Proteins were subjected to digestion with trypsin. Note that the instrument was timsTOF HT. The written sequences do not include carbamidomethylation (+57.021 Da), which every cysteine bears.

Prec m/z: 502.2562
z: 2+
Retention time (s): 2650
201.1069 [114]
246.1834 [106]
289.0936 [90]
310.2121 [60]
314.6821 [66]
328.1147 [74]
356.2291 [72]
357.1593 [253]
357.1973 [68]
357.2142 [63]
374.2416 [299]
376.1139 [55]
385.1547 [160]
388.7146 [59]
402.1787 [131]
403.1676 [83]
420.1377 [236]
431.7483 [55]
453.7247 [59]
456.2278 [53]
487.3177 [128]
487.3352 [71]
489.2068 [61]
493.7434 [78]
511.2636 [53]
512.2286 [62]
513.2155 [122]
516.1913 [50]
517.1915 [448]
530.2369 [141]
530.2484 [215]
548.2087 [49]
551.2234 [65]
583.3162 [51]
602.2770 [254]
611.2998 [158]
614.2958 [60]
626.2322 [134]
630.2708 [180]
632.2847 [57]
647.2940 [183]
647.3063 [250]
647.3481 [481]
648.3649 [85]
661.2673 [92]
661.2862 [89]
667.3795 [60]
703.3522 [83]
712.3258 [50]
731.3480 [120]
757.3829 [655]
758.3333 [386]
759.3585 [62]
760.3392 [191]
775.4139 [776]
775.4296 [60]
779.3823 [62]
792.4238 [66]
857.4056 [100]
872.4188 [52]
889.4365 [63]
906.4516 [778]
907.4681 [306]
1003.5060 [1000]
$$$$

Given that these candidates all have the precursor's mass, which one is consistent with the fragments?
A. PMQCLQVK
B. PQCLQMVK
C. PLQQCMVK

It's A: PMQCLQVK.

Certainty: almost certain
Ions assigned: 201.1069: a2; 246.1834: y2; 356.2291: y3-H2O; 357.1593: b3; 357.2142: y3-NH3; 374.2416: y3; 402.1787: int QCL; 420.1377: int MQC; 453.7247: y7^2; 487.3177: y4; 493.7434: prec-NH3^2; 517.1915: b4; 530.2369: int QCLQ; 602.2770: a5; 630.2708: b5; 647.3481: y5; 758.3333: b6; 775.4139: y6; 857.4056: b7; 889.4365: y7-NH3; 906.4516: y7; 1003.5060: prec